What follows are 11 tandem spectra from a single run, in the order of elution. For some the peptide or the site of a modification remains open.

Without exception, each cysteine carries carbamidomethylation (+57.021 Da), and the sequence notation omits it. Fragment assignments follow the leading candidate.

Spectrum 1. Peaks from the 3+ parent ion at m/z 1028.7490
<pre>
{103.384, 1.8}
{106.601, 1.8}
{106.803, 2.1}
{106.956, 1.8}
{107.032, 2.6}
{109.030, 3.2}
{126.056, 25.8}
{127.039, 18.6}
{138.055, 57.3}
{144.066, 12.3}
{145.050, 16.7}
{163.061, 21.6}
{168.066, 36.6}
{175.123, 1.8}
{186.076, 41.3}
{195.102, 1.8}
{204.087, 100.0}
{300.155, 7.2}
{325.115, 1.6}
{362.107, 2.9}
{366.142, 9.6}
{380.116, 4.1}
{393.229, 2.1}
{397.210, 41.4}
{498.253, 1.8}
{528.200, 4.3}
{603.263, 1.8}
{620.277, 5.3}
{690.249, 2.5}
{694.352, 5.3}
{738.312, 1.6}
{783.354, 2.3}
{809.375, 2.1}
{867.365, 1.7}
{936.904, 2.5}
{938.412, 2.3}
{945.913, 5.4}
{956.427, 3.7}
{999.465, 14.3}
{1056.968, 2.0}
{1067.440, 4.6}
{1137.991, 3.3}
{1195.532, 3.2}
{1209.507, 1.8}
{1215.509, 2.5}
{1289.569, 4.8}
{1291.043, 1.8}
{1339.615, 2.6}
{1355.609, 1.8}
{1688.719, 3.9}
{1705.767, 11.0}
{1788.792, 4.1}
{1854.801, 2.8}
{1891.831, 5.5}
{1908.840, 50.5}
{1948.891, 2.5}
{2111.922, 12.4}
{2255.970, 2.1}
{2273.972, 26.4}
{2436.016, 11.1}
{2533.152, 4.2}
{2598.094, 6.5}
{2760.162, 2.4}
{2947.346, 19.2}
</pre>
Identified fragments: 393.229 is y3 +FAR | 694.352 is y6 +TAE | 809.375 is y7 +D | 620.277 is b6 | 783.354 is b7 +Y | 603.263 is b6-NH3 | 138.055 is HexNAc fragment | 144.066 is HexNAc fragment | 168.066 is HexNAc-2H2O | 186.076 is HexNAc-H2O | 204.087 is HexNAc | 366.142 is HexHexNAc | 528.200 is Hex2HexNAc | 1705.767 is Y0 | 1908.840 is Y1 | 2111.922 is Y2 | 2273.972 is Y3 | 2436.016 is Y4 | 2598.094 is Y5
Putative peptide: GPDNHVYN[Glycan:HexNAc2Hex6]DTAEFAR - 90%
Monoisotopic mass: 3083.2249 Da
Protein: Lipoprotein (A0A1Z5KX70)
Measured neutral mass: 3083.225 Da
Order not shown by the fragments: G1-V6, T10-E12, F13-R15

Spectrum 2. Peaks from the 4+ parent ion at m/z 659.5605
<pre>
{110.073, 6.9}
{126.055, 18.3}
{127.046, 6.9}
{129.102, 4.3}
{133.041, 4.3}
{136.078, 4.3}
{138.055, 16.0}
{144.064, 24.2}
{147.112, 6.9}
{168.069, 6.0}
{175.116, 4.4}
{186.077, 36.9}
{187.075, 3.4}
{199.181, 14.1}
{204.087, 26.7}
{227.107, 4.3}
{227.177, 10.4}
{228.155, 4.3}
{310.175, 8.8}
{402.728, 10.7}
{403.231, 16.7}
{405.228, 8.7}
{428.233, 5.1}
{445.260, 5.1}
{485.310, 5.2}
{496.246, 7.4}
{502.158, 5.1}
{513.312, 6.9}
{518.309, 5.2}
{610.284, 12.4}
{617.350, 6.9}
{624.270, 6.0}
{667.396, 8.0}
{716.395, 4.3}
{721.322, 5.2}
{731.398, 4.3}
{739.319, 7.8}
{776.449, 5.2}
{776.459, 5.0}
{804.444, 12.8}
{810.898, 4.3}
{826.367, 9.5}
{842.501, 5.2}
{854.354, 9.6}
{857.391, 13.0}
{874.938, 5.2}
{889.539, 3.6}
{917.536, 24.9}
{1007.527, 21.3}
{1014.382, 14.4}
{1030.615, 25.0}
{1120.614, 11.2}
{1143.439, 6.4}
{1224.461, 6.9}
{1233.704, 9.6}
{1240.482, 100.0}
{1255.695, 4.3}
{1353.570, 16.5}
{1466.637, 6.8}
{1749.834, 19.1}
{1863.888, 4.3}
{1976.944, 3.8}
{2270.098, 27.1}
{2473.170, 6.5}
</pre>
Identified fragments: 147.112 is y1 +K | 310.175 is y2 +Y | 496.246 is y4 +GE | 610.284 is y5 +N | 739.319 is y6 +E | 854.354 is y7 +D | 1014.382 is y8 +C | 1143.439 is y9 +E | 1240.482 is y10 +P | 1353.570 is y11 +I | 1466.637 is y12 +I | 513.312 is b5 | 667.396 is b7 +PG | 804.444 is b8 +H | 402.728 is b8++ | 917.536 is b9 +I | 1030.615 is b10 +I | 129.102 is y1-H2O | 721.322 is y6-H2O | 776.449 is a8 | 889.539 is a9 | 138.055 is HexNAc fragment | 144.064 is HexNAc fragment | 168.069 is HexNAc-2H2O | 186.077 is HexNAc-H2O | 204.087 is HexNAc | 2270.098 is Y0 | 2473.170 is Y1 | 199.181 is int(II-CO) | 227.177 is int(II) | 405.228 is int(PGHI) | 502.158 is int(PECD) | 518.309 is int(PGHII) | 110.073 is imm(H) | 133.041 is imm(C(cam)) | 136.078 is imm(Y)
Putative peptide: RVT[Glycan:O-HexNAc1Hex1]GVPGHIIPECDENGEYK - 90%
Monoisotopic mass: 2634.2119 Da
Protein: Putative thyropin (Q6QZV4)
Measured neutral mass: 2634.213 Da
Order not shown by the fragments: R1-V5, P6-G7, G17-E18

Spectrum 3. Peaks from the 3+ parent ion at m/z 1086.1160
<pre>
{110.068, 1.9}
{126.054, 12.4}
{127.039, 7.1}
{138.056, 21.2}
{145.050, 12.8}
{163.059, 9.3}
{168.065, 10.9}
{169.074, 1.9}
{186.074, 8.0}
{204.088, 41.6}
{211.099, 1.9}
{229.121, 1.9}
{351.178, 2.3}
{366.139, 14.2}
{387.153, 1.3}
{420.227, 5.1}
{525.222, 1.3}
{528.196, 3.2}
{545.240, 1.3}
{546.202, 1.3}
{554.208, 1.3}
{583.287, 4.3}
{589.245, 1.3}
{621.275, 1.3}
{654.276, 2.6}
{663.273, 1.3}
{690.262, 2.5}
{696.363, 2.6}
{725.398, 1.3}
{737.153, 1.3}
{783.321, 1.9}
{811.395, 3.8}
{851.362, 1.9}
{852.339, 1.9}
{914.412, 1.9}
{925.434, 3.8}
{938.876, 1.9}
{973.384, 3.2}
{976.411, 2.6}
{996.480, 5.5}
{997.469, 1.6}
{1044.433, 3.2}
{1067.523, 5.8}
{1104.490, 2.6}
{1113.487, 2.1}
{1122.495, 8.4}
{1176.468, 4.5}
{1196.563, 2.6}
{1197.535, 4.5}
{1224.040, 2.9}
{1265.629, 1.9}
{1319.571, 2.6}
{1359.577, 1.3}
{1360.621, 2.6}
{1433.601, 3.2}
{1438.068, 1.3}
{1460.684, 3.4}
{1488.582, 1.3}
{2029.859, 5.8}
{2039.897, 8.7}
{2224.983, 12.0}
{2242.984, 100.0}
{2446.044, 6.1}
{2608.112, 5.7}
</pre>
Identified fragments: 420.227 is y3 +SWK | 583.287 is y4 +Y | 696.363 is y5 +I | 811.395 is y6 +D | 925.434 is y7 +N | 996.480 is y8 +A | 1067.523 is y9 +A | 1196.563 is y10 +E | 1460.684 is y12 +TY | 351.178 is b3 +VNH | 973.384 is b8 | 1044.433 is b9 +A | 663.273 is b6-H2O | 938.876 is b16-NH3++ | 138.056 is HexNAc fragment | 168.065 is HexNAc-2H2O | 186.074 is HexNAc-H2O | 204.088 is HexNAc | 366.139 is HexHexNAc | 528.196 is Hex2HexNAc | 2039.897 is Y0 | 2242.984 is Y1 | 2446.044 is Y2 | 2608.112 is Y3
Putative peptide: VNHN[Glycan:HexNAc2Hex5]DTYEAANDIYSWK - 90%
Monoisotopic mass: 3255.3249 Da
Protein: Phospholipase A2 (M9W8K4)
Measured neutral mass: 3255.326 Da
Order not shown by the fragments: V1-H3, N4-D5, T6-Y7, S15-K17

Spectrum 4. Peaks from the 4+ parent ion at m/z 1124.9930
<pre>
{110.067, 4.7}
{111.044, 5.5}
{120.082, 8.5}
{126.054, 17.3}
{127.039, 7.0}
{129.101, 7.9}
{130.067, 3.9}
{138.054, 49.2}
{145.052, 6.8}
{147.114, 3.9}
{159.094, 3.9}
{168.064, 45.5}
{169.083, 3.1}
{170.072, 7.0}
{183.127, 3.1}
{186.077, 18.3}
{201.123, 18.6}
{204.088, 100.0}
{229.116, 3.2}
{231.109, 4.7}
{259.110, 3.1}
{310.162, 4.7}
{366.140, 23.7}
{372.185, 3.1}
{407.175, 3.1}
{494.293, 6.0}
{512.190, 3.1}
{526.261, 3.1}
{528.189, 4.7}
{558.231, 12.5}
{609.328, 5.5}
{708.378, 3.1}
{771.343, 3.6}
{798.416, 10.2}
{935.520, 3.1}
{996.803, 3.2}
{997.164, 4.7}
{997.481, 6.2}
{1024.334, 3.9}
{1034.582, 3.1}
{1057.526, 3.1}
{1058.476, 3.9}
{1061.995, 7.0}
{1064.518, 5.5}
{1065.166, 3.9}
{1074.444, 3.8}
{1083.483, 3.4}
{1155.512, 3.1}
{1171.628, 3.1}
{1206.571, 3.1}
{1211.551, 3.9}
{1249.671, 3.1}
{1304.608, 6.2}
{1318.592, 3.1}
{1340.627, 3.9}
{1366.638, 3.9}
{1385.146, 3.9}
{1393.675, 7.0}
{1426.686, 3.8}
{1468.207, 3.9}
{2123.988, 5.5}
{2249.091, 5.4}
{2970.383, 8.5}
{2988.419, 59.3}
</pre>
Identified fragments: 147.114 is y1 +K | 494.293 is y4 +LAY | 609.328 is y5 +D | 935.520 is y8 +LNV | 1034.582 is y9 +V | 1171.628 is y10 +H | 558.231 is b5 | 1083.483 is b10 | 1211.551 is b12 +AG | 129.101 is y1-H2O | 1057.526 is y20-NH3++ | 138.054 is HexNAc fragment | 168.064 is HexNAc-2H2O | 186.077 is HexNAc-H2O | 204.088 is HexNAc | 366.140 is HexHexNAc | 512.190 is HexHexNAcFuc | 528.189 is Hex2HexNAc | 996.803 is Y1+++ | 1064.518 is Y2+++ | 2988.419 is Y1 | 120.082 is imm(F)
Putative peptide: HSDFAPDEIAAGNTTSHVLNVDLAYK carrying about 1712 Da of N-glycan of unsettled composition - 90%
Measured neutral mass: 4495.943 Da

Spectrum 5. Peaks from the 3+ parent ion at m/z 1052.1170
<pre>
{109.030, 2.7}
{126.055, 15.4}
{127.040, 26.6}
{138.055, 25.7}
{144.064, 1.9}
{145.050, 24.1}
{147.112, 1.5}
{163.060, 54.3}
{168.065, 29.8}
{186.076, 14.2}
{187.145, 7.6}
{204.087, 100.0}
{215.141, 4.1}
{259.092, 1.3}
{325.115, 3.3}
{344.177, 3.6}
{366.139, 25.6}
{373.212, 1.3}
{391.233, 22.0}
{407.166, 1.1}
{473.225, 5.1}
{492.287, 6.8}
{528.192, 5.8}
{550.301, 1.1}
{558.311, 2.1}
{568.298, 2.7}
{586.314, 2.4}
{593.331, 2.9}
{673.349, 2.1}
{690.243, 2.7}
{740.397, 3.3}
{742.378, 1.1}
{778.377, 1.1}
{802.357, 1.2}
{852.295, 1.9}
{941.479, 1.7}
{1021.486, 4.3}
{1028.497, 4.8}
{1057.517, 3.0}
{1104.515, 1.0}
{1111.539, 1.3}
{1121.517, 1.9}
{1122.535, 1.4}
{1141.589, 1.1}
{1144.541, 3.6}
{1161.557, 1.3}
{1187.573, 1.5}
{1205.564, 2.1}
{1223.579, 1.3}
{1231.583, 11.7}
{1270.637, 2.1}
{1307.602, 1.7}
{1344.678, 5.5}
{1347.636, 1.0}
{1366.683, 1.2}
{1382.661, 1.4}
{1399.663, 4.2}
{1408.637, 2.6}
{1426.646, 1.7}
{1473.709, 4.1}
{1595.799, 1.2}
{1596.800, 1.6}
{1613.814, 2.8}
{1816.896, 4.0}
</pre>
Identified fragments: 147.112 is y1 +K | 391.233 is y3 +PF | 492.287 is y4 +T | 593.331 is y5 +T | 740.397 is y6 +F | 941.479 is y8 +SN | 1028.497 is y9 +S | 1141.589 is y10 +L | 1270.637 is y11 +E | 1399.663 is y12 +E | 215.141 is b2 +TI | 344.177 is b3 +E | 473.225 is b4 +E | 586.314 is b5 +L | 673.349 is b6 +S | 1021.486 is b9 +SNF | 1122.535 is b10 +T | 1223.579 is b11 +T | 1382.661 is y12-NH3 | 568.298 is b5-H2O | 1104.515 is b10-H2O | 1205.564 is b11-H2O | 187.145 is a2 | 558.311 is a5 | 138.055 is HexNAc fragment | 144.064 is HexNAc fragment | 168.065 is HexNAc-2H2O | 186.076 is HexNAc-H2O | 204.087 is HexNAc | 366.139 is HexHexNAc | 528.192 is Hex2HexNAc | 1613.814 is Y0 | 1816.896 is Y1 | 259.092 is int(EE)
Putative peptide: TIEELSSN[Glycan:HexNAc2Hex7]FTTPFK - 90%
Monoisotopic mass: 3153.3270 Da
Measured neutral mass: 3153.329 Da
Order not shown by the fragments: T1-I2, S7-N8, P12-F13

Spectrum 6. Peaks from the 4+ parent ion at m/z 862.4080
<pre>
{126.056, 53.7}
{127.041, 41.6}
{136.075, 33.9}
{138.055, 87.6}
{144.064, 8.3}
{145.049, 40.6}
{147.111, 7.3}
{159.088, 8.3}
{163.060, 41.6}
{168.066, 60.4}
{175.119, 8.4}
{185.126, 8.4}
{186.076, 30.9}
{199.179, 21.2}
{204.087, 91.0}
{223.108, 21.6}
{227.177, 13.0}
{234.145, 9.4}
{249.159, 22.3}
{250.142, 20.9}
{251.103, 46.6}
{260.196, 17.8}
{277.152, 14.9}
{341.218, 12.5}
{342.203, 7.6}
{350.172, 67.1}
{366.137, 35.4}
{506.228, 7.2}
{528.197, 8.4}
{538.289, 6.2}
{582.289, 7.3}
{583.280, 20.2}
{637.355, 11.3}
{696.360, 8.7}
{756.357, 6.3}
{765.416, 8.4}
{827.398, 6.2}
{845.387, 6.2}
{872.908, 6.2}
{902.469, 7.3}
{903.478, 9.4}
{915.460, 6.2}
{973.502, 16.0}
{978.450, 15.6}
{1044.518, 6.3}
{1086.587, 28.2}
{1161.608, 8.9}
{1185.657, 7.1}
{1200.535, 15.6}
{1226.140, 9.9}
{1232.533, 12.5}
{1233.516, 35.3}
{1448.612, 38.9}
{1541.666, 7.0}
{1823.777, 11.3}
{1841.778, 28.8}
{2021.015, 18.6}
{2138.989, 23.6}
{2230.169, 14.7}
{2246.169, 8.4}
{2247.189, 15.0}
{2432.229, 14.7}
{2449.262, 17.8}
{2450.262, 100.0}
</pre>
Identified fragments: 147.111 is y1 +K | 260.196 is y2 +I | 538.289 is y4 +YD | 637.355 is y5 +V | 765.416 is y6 +Q | 902.469 is y7 +H | 973.502 is y8 +A | 1086.587 is y9 +L | 1185.657 is y10 +V | 227.177 is b2 +LL | 341.218 is b3 +N | 1044.518 is b9-NH3 | 199.179 is a2 | 138.055 is HexNAc fragment | 144.064 is HexNAc fragment | 168.066 is HexNAc-2H2O | 186.076 is HexNAc-H2O | 204.087 is HexNAc | 366.137 is HexHexNAc | 528.197 is Hex2HexNAc | 2246.169 is Y0 | 2449.262 is Y1 | 136.075 is imm(Y) | 2247.189 is Y0 isotope
Putative peptide: LLNYNNESLVLAHQVYDIK with an N-glycan of about 1200 Da, composition not settled - 90%
Measured neutral mass: 3445.603 Da

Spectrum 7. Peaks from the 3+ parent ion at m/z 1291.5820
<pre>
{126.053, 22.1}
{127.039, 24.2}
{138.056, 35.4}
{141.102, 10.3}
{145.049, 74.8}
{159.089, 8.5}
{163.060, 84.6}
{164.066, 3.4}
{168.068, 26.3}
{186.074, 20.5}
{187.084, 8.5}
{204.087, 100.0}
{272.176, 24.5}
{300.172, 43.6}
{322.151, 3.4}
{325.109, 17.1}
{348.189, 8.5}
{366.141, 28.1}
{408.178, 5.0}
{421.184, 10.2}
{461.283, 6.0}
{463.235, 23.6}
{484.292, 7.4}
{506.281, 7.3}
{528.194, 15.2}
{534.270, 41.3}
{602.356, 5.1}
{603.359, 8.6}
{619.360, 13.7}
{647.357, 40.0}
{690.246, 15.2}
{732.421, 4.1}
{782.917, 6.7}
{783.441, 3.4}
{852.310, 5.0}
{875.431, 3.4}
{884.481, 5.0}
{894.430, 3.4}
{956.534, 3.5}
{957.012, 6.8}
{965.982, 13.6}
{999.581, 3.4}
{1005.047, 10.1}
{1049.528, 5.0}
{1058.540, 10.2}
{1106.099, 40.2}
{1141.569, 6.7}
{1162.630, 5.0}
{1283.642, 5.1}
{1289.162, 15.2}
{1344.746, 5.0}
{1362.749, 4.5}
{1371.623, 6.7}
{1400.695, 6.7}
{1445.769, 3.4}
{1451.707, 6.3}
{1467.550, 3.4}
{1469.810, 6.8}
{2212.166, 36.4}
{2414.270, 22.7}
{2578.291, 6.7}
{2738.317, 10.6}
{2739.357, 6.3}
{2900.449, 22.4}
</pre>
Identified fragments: 732.421 is y6 | 300.172 is b2 +LW | 463.235 is b3 +Y | 534.270 is b4 +A | 647.357 is b5 +L | 999.581 is b9 | 1162.630 is b10 +Y | 272.176 is a2 | 619.360 is a5 | 138.056 is HexNAc fragment | 168.068 is HexNAc-2H2O | 186.074 is HexNAc-H2O | 204.087 is HexNAc | 366.141 is HexHexNAc | 528.194 is Hex2HexNAc | 1106.099 is Y1++ | 2414.270 is Y2 | 2738.317 is Y4 | 2900.449 is Y5 | 159.089 is imm(W)
Putative peptide: LWYALPIAAYN[Glycan:HexNAc2Hex9]ETINKK - 90%
Monoisotopic mass: 3871.7171 Da
Protein: Vitellogenin-1 (A0A1Z5LIL2)
Measured neutral mass: 3871.724 Da
Order not shown by the fragments: L1-W2, P6-A9, E12-K17

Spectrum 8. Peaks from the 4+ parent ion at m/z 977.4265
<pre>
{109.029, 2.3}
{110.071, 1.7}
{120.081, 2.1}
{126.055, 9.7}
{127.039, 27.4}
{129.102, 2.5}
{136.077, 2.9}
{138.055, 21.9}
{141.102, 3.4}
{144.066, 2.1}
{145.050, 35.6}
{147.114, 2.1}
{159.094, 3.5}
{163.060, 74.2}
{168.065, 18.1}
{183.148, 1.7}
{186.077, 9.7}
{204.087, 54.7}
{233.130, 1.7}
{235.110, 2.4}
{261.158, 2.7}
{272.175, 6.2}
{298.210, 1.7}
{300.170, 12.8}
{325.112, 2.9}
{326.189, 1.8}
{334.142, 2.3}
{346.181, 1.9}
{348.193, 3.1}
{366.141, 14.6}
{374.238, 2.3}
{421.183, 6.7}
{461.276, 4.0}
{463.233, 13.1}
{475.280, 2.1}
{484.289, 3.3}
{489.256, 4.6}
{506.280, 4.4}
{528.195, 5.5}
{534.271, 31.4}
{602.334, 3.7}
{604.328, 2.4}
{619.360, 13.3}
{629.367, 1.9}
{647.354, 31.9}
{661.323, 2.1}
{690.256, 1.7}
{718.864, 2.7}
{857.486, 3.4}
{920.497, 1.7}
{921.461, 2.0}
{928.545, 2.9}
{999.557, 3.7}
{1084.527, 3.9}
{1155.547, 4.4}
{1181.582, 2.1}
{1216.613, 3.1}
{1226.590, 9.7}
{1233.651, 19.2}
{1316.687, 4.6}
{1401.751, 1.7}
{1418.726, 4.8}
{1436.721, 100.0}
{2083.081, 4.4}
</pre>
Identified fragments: -
Putative peptide: no reliable match
Measured neutral mass: 3905.677 Da

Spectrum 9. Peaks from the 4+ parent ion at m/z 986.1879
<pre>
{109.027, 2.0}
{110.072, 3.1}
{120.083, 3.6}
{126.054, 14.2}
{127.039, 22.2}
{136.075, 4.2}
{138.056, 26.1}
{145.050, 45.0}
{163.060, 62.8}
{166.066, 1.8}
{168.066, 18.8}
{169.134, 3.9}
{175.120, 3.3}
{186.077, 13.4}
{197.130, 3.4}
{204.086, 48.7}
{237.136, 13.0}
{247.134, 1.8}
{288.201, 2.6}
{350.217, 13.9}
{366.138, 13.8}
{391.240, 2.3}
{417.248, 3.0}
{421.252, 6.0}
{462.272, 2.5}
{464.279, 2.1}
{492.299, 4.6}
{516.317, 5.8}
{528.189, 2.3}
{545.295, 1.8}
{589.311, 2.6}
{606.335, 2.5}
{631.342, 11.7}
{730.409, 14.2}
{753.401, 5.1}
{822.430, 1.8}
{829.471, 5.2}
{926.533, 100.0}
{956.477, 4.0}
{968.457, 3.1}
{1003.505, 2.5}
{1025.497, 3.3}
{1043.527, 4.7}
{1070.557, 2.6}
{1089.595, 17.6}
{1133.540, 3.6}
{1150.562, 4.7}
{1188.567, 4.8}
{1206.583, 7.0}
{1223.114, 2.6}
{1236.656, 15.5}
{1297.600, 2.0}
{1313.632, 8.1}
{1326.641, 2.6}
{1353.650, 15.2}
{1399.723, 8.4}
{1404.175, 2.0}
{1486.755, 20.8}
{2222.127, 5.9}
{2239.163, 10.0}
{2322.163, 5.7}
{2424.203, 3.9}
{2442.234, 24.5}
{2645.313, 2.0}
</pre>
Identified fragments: 175.120 is y1 +R | 288.201 is y2 +L | 417.248 is y3 +E | 516.317 is y4 +V | 631.342 is y5 +D | 730.409 is y6 +V | 829.471 is y7 +V | 926.533 is y8 +P | 1089.595 is y9 +Y | 545.295 is y9++ | 1236.656 is y10 +F | 1399.723 is y11 +Y | 1486.755 is y12 +S | 1070.557 is y18++ | 237.136 is b2 +VH | 350.217 is b3 +L | 421.252 is b4 +A | 492.299 is b5 +A | 606.335 is b6 +N | 753.401 is b7 +F | 1003.505 is b9 +SY | 1150.562 is b10 +F | 1313.632 is b11 +Y | 589.311 is b6-NH3 | 822.430 is b8-H2O | 1133.540 is b10-NH3 | 138.056 is HexNAc fragment | 168.066 is HexNAc-2H2O | 186.077 is HexNAc-H2O | 204.086 is HexNAc | 366.138 is HexHexNAc | 528.189 is Hex2HexNAc | 1404.175 is Y3++ | 2239.163 is Y0 | 2442.234 is Y1 | 2645.313 is Y2 | 169.134 is int(PV-CO) | 197.130 is int(PV) | 110.072 is imm(H) | 120.083 is imm(F) | 136.075 is imm(Y)
Putative peptide: VHLAAN[Glycan:HexNAc2Hex8]FSYFYPVVDVELR - 90%
Monoisotopic mass: 3940.7287 Da
Protein: Vitellogenin-1 (A0A1Z5LIL2)
Measured neutral mass: 3940.722 Da
Order not shown by the fragments: none

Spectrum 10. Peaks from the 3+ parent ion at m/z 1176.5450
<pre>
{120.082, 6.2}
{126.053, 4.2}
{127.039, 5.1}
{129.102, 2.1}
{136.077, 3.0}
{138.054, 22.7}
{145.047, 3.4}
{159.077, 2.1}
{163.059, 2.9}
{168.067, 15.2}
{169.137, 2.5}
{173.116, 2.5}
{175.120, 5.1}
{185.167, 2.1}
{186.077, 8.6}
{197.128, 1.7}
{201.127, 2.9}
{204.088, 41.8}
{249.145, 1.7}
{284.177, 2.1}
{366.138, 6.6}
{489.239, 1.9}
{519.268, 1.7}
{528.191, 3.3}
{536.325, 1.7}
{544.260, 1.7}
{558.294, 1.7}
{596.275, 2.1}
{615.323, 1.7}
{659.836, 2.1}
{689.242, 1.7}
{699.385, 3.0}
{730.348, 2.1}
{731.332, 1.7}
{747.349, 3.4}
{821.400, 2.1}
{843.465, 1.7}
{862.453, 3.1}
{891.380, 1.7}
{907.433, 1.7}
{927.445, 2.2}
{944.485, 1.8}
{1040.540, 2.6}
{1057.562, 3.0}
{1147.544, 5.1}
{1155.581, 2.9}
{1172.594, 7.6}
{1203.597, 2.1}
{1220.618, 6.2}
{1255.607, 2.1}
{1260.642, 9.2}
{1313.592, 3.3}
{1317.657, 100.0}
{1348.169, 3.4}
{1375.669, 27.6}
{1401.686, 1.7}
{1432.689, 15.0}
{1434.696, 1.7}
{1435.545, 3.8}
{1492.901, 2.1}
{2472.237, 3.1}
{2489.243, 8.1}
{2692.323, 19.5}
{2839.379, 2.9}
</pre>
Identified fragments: 175.120 is y1 +R | 536.325 is y4 +TFL | 699.385 is y5 +Y | 862.453 is y6 +Y | 1220.618 is y9 +PNF | 1317.657 is y10 +P | 1432.689 is y11 +D | 730.348 is b6 | 944.485 is b8 +TL | 1057.562 is b9 +I | 1172.594 is b10 +D | 1203.597 is y9-NH3 | 927.445 is b8-NH3 | 1040.540 is b9-NH3 | 1155.581 is b10-NH3 | 138.054 is HexNAc fragment | 168.067 is HexNAc-2H2O | 186.077 is HexNAc-H2O | 204.088 is HexNAc | 366.138 is HexHexNAc | 528.191 is Hex2HexNAc | 2489.243 is Y0 | 2692.323 is Y1 | 120.082 is imm(F) | 136.077 is imm(Y)
Putative peptide: TAEKNWTLIDPPNFYYTFLR plus an N-glycan near 1038 Da; its composition is open - 90%
Measured neutral mass: 3526.613 Da

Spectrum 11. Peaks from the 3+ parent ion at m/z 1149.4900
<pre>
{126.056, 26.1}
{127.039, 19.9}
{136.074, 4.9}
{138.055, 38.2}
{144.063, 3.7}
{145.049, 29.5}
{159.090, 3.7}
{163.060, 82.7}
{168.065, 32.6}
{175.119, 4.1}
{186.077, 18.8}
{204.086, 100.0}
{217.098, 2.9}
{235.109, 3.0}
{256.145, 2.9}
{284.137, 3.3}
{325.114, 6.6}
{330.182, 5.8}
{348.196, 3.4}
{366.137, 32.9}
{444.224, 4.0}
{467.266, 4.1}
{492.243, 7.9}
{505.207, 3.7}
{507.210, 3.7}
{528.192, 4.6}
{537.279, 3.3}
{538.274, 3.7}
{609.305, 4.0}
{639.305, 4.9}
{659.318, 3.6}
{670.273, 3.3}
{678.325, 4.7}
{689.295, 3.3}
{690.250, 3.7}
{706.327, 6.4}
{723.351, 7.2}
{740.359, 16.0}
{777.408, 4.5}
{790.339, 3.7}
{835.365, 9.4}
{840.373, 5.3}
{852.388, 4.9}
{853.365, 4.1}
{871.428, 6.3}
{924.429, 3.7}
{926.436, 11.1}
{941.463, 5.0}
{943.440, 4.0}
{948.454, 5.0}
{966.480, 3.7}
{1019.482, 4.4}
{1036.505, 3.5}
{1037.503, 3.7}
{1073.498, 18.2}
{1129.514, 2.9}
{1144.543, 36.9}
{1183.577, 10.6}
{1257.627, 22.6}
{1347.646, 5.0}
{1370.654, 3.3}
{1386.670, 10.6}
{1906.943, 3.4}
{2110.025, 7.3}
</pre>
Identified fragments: -
Putative peptide: no reliable match
Measured neutral mass: 3445.448 Da

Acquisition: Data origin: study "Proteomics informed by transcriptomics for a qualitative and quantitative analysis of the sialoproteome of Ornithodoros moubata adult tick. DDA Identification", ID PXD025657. The biological material was derived from Ornithodoros moubata. The sample: material: saliva; time: adult. Peptides were generated by digestion with trypsin. Mass spectrometer used: TripleTOF 6600.